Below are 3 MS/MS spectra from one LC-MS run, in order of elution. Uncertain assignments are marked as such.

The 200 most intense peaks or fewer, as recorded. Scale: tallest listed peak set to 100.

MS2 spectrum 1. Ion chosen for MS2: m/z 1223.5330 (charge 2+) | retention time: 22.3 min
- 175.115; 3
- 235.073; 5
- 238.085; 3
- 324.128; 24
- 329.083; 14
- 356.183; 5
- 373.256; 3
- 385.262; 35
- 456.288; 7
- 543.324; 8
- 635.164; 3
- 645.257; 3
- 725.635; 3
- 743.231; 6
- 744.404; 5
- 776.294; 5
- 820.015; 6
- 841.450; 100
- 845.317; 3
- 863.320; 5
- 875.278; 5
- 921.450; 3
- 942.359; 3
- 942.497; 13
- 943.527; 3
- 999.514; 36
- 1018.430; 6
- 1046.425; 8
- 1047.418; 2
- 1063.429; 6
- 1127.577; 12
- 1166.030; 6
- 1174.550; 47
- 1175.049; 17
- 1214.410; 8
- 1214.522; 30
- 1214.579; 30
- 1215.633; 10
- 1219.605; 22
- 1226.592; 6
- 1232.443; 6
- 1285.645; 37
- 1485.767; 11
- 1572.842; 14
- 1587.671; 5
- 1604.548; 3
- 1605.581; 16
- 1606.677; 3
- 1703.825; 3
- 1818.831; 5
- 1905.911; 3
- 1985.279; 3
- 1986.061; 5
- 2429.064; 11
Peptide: NAS(ph)TSSDMSSLASQGTPSNSAPLR - very low; alternatively NAST(ph)SSDMSSLASQGTPSNSAPLR - very low; alternatively NASTS(ph)SDMSSLASQGTPSNSAPLR - very low; alternatively NASTSS(ph)DMSSLASQGTPSNSAPLR - very low
Identified fragments for the first candidate: 175.12: y1, 385.26: y3, 456.29: y4, 543.32: y5, 645.26: b7-98, 743.23: b7, 744.40: y7, 776.29: b8-98, 841.45: y8, 863.32: b9-98, 942.50: y9, 999.51: y10, 1063.43: b11-98, 1127.58: y11, 1174.55: parent-98^2, 1175.05: parent-98^2+i, 1214.52: parent-18^2, 1232.44: b12, 1285.65: y13, 1485.77: y15, 1605.58: b16, 1703.83: y17, 1818.83: y18, 1905.91: y19

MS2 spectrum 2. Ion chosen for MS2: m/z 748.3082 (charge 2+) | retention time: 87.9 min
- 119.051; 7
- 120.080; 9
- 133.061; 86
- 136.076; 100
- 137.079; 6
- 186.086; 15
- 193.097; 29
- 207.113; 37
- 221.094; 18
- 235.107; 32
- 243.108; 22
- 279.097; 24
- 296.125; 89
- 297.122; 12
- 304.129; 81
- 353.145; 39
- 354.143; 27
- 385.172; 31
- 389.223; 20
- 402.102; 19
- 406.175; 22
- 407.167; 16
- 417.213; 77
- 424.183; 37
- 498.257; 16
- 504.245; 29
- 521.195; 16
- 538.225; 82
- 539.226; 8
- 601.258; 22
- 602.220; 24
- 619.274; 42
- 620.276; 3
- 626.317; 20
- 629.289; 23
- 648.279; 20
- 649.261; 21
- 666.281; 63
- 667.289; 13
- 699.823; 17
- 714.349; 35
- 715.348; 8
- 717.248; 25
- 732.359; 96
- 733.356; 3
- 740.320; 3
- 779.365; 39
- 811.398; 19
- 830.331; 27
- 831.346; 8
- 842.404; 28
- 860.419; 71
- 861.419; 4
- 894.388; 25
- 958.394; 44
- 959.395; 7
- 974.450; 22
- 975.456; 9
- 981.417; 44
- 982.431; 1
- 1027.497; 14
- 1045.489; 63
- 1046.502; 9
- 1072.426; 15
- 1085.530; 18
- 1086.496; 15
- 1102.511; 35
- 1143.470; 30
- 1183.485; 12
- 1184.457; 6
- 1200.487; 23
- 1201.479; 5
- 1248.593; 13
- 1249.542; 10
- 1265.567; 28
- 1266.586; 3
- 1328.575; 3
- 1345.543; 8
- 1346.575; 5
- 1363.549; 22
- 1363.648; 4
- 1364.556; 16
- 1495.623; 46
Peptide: SFS(ph)LSDLQNAGYN - moderate; alternatively S(ph)FSLSDLQNAGYN - very low
Identified fragments for the first candidate: 120.08: imm(F), 133.06: y1, 136.08: imm(Y), 137.08: imm(Y)+i, 186.09: NA internal, 207.11: a2, 235.11: b2, 243.11: QN internal, 279.10: y2-17, 296.13: y2, 304.13: b3-98, 353.15: y3, 402.10: b3, 417.21: b4-98, 424.18: y4, 504.25: b5-98, 521.20: y5-17, 538.23: y5, 539.23: y5+i, 602.22: b5, 619.27: b6-98, 620.28: b6-98+i, 649.26: y6-17, 666.28: y6, 667.29: y6+i, 717.25: b6, 732.36: b7-98, 733.36: b7-98+i, 779.37: y7, 830.33: b7, 860.42: b8-98, 861.42: b8-98+i, 894.39: y8, 958.39: b8, 959.40: b8+i, 974.45: b9-98, 975.46: b9-98+i, 981.42: y9, 1045.49: b10-98, 1072.43: b9, 1102.51: b11-98, 1143.47: b10, 1200.49: b11, 1265.57: b12-98, 1345.54: b12-18, 1363.55: b12, 1364.56: b12+i

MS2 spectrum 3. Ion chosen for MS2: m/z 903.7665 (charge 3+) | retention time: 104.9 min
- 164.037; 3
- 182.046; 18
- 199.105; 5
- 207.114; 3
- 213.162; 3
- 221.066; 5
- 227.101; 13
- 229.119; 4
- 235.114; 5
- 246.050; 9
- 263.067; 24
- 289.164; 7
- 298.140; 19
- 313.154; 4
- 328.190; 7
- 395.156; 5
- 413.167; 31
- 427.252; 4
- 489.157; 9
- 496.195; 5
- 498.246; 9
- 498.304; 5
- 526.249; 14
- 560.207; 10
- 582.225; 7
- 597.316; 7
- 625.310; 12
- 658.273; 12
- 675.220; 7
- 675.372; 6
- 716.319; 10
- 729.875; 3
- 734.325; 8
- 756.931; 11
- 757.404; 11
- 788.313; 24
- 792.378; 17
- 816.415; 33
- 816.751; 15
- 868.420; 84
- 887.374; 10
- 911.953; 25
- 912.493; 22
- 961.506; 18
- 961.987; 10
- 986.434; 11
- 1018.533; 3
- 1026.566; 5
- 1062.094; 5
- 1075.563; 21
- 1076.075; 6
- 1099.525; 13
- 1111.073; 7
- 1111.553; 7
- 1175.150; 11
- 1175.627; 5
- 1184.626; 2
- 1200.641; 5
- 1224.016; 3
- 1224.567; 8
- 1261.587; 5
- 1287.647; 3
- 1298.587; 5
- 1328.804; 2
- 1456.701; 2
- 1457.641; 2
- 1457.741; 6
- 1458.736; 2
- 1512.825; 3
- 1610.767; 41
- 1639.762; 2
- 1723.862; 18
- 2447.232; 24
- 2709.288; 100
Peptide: DM(ox)PEADIVVLPAGSPVTLDFRT(ph)NR - moderate; alternatively DM(ox)PEADIVVLPAGS(ph)PVTLDFRTNR - very low; alternatively DM(ox)PEADIVVLPAGSPVT(ph)LDFRTNR - very low
Identified fragments for the first candidate: 263.07: b2, 289.16: y2, 298.14: PEA internal, 413.17: PEAD internal, 427.25: DIVV internal, 489.16: b4, 526.25: PEADI internal, 560.21: b5, 675.22: b6, 675.37: y5-98, 788.31: b7, 816.42: y22^3, 816.75: y22^3+i, 887.37: b8, 911.95: y16^2, 912.49: y17-98^2, 961.51: y17^2, 986.43: b9, 1026.57: y19-98^2, 1062.09: y20-98^2, 1075.56: y19^2, 1099.53: b10, 1111.07: y20^2, 1111.55: b21-18^2, 1175.15: y22-98^2, 1200.64: y10-98, 1610.77: y14, 1723.86: y15, 2447.23: y22, 2709.29: parent

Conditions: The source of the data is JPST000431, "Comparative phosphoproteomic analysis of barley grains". Sample conditions: organism: Hordeum vulgare; material: seed embryo; extract: phosphopeptide enrichment (HAMMOC). Peptides were generated by digestion with trypsin. The data come from TripleTOF 5600.